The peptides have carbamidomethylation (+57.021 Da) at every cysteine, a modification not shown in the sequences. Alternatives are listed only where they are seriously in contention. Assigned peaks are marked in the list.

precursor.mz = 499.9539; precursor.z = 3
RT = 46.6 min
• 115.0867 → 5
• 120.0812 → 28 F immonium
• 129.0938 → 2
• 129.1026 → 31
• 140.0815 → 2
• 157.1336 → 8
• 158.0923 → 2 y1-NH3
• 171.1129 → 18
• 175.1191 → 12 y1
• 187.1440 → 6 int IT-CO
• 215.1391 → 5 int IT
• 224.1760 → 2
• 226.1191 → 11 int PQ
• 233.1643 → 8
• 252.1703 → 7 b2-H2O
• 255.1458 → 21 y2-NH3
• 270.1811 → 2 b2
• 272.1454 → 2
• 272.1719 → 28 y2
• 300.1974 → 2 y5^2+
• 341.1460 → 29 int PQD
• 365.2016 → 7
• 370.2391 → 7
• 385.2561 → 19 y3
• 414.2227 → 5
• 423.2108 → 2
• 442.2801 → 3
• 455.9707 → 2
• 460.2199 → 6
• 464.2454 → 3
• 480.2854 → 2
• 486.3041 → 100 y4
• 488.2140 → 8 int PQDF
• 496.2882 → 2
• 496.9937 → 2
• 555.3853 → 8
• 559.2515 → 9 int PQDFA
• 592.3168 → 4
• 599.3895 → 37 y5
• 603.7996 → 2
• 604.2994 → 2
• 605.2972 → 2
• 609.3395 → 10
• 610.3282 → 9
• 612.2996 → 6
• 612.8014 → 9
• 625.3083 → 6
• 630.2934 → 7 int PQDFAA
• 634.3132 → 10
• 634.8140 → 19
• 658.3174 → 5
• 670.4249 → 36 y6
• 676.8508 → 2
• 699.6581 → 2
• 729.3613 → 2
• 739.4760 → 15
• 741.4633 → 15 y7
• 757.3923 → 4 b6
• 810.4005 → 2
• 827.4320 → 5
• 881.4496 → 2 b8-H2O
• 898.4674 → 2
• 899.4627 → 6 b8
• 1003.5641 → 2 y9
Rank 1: (ac)-VKPQDFAAITIPR (firm)
Modified residues: acetylation on the N-terminus
Monoisotopic mass: 1496.8351 Da
Error: +3.2 ppm
Cleavages seen: 9 of 12
From protein: Transcription factor 19 (TCF19, Q9Y242)
Species: Homo sapiens
Residues the ladder does not order: V1-K2, P3-Q4, D5-F6

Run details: Derived from Homo sapiens. Protein digestion was performed with trypsin. The experiment used HCD for fragmentation.